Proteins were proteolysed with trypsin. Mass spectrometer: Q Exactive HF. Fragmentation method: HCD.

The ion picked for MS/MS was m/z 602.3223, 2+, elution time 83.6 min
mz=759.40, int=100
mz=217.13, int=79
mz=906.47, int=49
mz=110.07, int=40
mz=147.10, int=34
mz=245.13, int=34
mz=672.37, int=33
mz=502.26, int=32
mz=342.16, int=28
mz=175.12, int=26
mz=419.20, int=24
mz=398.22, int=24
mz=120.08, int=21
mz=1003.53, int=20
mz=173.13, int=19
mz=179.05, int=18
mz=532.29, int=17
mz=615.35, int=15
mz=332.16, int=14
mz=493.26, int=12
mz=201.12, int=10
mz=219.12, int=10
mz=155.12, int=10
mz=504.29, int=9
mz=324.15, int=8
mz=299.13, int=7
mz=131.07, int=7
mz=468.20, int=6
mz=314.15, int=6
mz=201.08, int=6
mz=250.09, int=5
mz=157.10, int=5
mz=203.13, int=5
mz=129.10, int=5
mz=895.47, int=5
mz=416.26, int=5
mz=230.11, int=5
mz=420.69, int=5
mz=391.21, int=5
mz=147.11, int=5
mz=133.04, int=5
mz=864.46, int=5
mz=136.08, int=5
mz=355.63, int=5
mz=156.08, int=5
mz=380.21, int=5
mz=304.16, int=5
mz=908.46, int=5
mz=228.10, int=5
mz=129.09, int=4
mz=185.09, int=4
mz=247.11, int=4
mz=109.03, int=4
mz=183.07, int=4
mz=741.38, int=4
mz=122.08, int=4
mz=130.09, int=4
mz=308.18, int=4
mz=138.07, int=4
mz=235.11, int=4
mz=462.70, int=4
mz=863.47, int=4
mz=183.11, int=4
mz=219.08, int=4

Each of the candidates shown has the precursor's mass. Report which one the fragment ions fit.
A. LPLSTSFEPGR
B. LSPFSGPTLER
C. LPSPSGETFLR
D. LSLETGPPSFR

B, sequence LSPFSGPTLER. How many b and y ions does each candidate match? 1 for A, 11 for B, 2 for C and 4 for D.

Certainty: 0.99
Annotation:
y1+ 175.12
y2+ 304.16
y5+ 615.35
y5++ 308.18
y6+ 672.37
y7+ 759.40
y7++ 380.21
y8+ 906.47
y9+ 1003.53
y9++ 502.26
b2+ 201.12
y7-H2O+ 741.38
y9-H2O++ 493.26
b2-H2O+ 183.11
a2+ 173.13
internal SP-CO 157.10
internal SP 185.09
internal PF-CO 217.13
internal FS 235.11
internal PF 245.13
internal SPF-H2O 314.15
internal SPF 332.16
immonium F 120.08